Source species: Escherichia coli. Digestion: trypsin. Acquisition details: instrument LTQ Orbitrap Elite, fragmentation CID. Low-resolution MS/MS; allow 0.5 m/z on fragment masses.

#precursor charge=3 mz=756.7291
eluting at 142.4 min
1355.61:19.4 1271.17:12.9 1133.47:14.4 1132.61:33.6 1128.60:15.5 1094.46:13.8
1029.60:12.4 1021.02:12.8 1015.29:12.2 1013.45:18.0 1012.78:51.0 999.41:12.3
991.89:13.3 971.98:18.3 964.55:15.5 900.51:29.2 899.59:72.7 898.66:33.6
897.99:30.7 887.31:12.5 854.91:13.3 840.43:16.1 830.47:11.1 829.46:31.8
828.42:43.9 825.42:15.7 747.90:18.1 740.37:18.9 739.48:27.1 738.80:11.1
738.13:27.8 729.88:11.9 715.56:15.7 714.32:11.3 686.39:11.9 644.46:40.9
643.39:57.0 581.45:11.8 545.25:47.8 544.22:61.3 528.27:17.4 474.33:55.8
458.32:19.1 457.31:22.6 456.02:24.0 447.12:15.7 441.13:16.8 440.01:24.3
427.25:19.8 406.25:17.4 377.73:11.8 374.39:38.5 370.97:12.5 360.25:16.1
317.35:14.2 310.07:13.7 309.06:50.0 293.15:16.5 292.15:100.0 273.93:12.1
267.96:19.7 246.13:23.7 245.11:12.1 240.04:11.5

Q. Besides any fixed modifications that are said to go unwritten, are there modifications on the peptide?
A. Affirmative: oxidation on M4.

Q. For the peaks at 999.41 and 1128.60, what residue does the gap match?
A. Measured gap 129.19 versus residue mass 129.04: a match to glutamate (E).

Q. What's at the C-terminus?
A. K, lysine.

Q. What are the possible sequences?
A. NPDM[Oxidation]PADELEKLANAVGIGAVK
Assignment confidence: very strong, 99%

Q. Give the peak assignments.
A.
* 899.59 = y10
* 544.22 = y6
* 643.39 = y7
* 474.33 = b4
* 309.06 = b3-H2O
* 828.42 = y9
* 374.39 = y4
* 897.99 = y18 2+
* 900.51 = y10 M+1
* 246.13 = y2
* 971.98 = y19 2+
* 1128.60 = b10
* 317.35 = y3
* 999.41 = b9
* 714.32 = y8

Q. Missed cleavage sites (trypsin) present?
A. 1, after K11.

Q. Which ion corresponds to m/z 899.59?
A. m/z 899.59 is identified as y10, representing the last 10 residues (ANAVGIGAVK), charge 1+.

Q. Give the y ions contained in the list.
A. y2, y3, y4, y6, y7, y8, y9, y10, y18 and y19.